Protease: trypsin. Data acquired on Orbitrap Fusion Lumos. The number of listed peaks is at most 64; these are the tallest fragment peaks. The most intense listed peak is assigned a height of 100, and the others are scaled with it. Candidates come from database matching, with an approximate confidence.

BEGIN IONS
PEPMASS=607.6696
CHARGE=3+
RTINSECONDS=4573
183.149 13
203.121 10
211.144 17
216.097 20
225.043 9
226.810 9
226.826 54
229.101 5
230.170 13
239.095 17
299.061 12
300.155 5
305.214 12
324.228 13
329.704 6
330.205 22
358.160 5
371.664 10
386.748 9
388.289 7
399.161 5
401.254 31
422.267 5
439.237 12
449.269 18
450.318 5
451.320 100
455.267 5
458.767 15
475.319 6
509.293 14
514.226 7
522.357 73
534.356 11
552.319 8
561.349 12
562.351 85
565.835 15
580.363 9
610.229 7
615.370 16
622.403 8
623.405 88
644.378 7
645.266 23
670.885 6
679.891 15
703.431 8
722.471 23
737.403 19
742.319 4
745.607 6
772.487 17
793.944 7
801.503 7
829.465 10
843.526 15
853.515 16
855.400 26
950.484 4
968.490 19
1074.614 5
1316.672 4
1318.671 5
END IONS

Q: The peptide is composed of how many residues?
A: Peptide length = 14 residues.

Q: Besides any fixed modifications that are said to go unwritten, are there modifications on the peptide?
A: Yes, it carries a TMTpro tag on K14.

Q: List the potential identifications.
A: SQSNPMPIIMVTAK[TMTpro]
Probability correct: 0.99

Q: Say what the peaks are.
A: 451.320 (y1) | 623.405 (y3) | 522.357 (y2) | 855.400 (b8) | 645.266 (b6) | 722.471 (y4) | 216.097 (b2) | 968.490 (b9) | 853.515 (y5) | 324.228 (internal PII) | 305.214 (tag ion) | 439.237 (internal PMPI) | 580.363 (y8-NH3(2+)) | 552.319 (internal PMPII) | 514.226 (b5) | 455.267 (internal MPII) | 399.161 (b4-H2O) | 950.484 (b9-H2O) | 742.319 (b7)

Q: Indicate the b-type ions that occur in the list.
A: b2, b5, b6, b7, b8 and b9.